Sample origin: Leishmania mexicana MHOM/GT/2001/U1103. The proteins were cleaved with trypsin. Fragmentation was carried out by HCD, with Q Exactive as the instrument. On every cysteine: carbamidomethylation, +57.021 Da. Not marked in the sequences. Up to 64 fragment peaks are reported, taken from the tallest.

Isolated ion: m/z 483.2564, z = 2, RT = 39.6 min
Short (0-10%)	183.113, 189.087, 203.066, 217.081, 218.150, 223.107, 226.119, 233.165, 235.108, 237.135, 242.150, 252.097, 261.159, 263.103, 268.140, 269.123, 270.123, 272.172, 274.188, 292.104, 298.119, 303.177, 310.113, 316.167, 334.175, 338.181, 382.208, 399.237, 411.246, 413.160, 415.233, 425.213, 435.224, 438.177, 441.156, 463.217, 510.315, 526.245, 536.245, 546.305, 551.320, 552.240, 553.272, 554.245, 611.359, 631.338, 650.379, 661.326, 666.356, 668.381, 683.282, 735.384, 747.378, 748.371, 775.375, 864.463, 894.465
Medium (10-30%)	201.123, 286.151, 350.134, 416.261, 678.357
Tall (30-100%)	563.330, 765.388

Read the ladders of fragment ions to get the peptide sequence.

In neutral form, the 2+ precursor at m/z 483.2564 has a mass of 964.498 Da.

From the C-terminus, the y series, with water plus one proton (19.018) as its origin:
y2 303.177: +284.159 = a gap that could be Q + R
y3 416.261: +113.084 = L/I
y4 563.330: +147.069 = F
y5 678.357: +115.027 = D
y6 765.388: +87.031 = S
y7 864.463: +99.075 = V
Spacing between the final y ion and MH+: 101.04 = T

From these steps alone: TVSDFL[gap 284.159]. Leu and Ile weigh the same, so both are written L.

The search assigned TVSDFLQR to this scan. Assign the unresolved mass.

284.159 Da is QR, whose residues add up to 284.160.
Calculated mass 964.498 Da; observed 964.498 Da.

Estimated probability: 0.99
Annotated peaks:
m/z 183.113: b2-H2O
m/z 201.123: b2
m/z 203.066: SD internal
m/z 233.165: FL-CO internal
m/z 235.108: DF-CO internal
m/z 242.150: LQ internal
m/z 261.159: FL internal
m/z 263.103: DF internal
m/z 286.151: y2-NH3
m/z 303.177: y2
m/z 350.134: SDF internal
m/z 399.237: y3-NH3
m/z 416.261: y3
m/z 463.217: SDFL internal
m/z 546.305: y4-NH3
m/z 563.330: y4
m/z 661.326: y5-NH3
m/z 678.357: y5
m/z 747.378: y6-H2O
m/z 765.388: y6
m/z 864.463: y7